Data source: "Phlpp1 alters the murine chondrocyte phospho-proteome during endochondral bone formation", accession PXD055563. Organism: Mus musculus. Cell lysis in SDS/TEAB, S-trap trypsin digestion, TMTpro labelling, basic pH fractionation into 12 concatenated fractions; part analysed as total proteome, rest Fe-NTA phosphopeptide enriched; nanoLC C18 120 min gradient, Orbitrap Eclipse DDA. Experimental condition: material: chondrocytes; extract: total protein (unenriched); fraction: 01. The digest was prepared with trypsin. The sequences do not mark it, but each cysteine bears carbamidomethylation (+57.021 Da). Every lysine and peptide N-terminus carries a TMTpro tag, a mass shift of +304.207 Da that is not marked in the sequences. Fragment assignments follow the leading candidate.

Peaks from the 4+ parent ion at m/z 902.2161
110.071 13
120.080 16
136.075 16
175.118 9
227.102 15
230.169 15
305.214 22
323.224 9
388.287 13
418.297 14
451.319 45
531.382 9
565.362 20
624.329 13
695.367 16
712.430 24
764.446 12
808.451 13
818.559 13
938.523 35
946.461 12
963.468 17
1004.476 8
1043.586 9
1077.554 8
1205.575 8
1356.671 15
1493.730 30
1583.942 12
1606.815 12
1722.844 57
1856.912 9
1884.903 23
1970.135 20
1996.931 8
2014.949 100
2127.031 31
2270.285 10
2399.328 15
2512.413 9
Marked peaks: y1 = 451.319; y5 = 938.523; b15 = 2127.031; b10 = 1493.730; y3 = 712.430; b13 = 1884.903; intact tag = 305.214; y2 = 565.362; imm F = 120.080; b4 = 695.367; imm Y = 136.075; internal PE = 227.102; b9 = 1356.671; imm H = 110.071; b5 = 808.451; b3 = 624.329; b11 = 1606.815; a13 = 1856.912; b14-NH3 = 1996.931
Peptide: GFDALQYQEHLDYEIVQSLNPEFNK
Reliability: 99%
Mods: only the fixed ones | Chemical formula: C152[13C]14H247N35[15N]4O50 | Theoretical neutral mass: 3604.8335 Da | Precursor error: +0.5 ppm | Share of listed intensity explained: 50% | Protein: RNA cytidine acetyltransferase (Nat10, Q8K224) | Residues: 329-353 | Residues the ladder does not order: G1-D3, Q6-E9, D12-Y13, E14-I15, V16-N20, P21-E22